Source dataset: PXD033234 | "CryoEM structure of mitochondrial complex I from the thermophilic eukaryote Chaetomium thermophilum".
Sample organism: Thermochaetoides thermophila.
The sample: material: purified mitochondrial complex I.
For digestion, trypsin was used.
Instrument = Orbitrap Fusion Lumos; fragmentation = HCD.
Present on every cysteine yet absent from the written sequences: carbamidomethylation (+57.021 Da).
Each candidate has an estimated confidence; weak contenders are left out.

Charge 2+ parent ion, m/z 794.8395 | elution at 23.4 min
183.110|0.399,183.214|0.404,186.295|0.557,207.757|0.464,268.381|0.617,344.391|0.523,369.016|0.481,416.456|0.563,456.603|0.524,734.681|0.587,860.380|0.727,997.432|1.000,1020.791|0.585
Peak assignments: y7 (860.380), y8 (997.432)
Rank 1: YENGQHCWNGPAR 60%
Precursor neutral mass: 1587.664 Da